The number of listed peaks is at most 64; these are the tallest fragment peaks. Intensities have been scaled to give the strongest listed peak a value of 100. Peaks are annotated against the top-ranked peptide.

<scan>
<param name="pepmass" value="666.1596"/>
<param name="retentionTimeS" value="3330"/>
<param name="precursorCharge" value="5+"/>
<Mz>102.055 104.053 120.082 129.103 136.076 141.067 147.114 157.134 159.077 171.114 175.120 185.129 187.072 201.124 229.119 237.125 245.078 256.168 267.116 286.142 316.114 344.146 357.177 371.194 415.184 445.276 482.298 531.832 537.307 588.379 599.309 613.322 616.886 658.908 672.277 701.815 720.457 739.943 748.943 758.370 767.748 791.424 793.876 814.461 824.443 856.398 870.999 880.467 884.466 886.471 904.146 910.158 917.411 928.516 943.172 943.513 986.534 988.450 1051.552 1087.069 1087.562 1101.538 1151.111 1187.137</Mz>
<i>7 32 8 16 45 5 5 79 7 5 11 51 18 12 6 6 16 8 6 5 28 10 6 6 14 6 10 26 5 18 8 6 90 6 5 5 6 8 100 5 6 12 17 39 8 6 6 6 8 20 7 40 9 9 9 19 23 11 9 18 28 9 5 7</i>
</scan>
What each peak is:
175.120 y1 +R
720.457 y6
482.298 y8^2+ +SR
531.832 y9^2+ +V
588.379 y10^2+ +L
616.886 y11^2+ +G
445.276 y12^3+ +T
748.943 y13^2+ +Y
814.461 y14^2+ +M
870.999 y15^2+ +L
928.516 y16^2+ +D
1051.552 y18^2+ +MD
1087.069 y19^2+ +A
1151.111 y20^2+ +K
767.748 y20^3+
791.424 y21^3+ +A
824.443 y22^3+ +V
886.471 y24^3+ +GE
910.158 y25^3+ +A
943.172 y26^3+ +V
185.129 b2 +AL
256.168 b3 +A
371.194 b4 +D
599.309 b6 +EV
856.398 b9 +AGE
613.322 b13^2+
793.876 b16^2+ +MDD
739.943 y13-H2O^2+
157.134 a2
141.067 TG-H2O internal
159.077 TG internal
171.114 VA internal
187.072 AD internal
201.124 EV-CO internal
229.119 EV internal
245.078 DE internal
286.142 GEV internal
316.114 ADE internal
344.146 DEV internal
357.177 EVAG internal
415.184 ADEV internal
102.055 immonium E
104.053 immonium M
136.076 immonium Y
943.513 y26^3+ 13C
1087.562 y19^2+ 13C
Candidate: ALADEVAGEVAKAMDDLMYTGLVSRPIHVVR, highly likely, 90%
Mods: none
Molecular formula: C145H240N40O45S2
Calculated mass: 3325.7163 Da
Error: +13.6 ppm
Bond coverage: 22 of 30
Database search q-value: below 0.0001
Protein match: Uncharacterized protein (DVU_0993, Q72DD6)
Position in protein: 66-96
Protein's organism: Nitratidesulfovibrio vulgaris
Measured neutral mass: 3325.762 Da

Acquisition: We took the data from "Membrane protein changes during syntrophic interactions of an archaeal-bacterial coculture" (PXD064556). The study's record names Nitratidesulfovibrio vulgaris str. Hildenborough and Methanococcus maripaludis S2. Recorded for this sample: material: whole cells; medium: CCMA medium, anaerobic, 37 °C; time: stationary phase. Protein digestion was performed with trypsin. The spectra come from Orbitrap Exploris 480, and fragmentation was by HCD.